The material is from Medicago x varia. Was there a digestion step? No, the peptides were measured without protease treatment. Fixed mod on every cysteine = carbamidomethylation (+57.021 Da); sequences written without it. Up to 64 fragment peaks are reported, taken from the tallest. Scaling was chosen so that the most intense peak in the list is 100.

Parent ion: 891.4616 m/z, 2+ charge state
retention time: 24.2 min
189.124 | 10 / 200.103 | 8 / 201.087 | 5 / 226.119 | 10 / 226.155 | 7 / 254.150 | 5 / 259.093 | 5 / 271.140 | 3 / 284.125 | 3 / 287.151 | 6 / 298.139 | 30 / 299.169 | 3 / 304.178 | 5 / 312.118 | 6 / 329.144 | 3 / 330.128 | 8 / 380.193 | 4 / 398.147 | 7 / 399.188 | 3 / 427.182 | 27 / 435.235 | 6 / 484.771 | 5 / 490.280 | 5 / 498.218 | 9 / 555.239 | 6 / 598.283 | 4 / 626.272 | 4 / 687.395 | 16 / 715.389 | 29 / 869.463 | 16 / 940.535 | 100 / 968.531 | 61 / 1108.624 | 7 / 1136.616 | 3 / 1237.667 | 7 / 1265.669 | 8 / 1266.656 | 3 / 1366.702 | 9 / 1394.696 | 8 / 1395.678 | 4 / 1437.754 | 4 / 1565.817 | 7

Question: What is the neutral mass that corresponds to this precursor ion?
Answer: It comes to 1780.909 Da, via (m/z − 1.00728) × 2.

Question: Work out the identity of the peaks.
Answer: 940.535 a9 | 968.531 b9 | 298.139 int(PAE) | 715.389 b6 | 427.182 int(PAEE) | 687.395 a6 | 869.463 b8 | 189.124 y2 | 498.218 int(PAEEA) | 1265.669 b12 | 200.103 int(AGA) | 1394.696 b13 | 330.128 int(AEE) | 1108.624 a11 | 1237.667 a12 | 287.151 b2-NH3 | 555.239 int(PAEEAG) | 312.118 int(AEE-H2O) | 254.150 int(PGV) | 484.771 b9^2 | 490.280 b4 | 304.178 b2 | 380.193 int(PQPG) | 1136.616 b11 | 271.140 int(AGAA) | 329.144 int(EAGA)

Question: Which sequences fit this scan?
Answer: FRVSPQPGVPAEEAGAAV, firm, 99%

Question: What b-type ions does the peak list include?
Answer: b2, b4, b6, b8, b9, b11, b12 and b13.

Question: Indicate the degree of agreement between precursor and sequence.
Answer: We calculate m/z 891.4627, so the error is -1.2 ppm.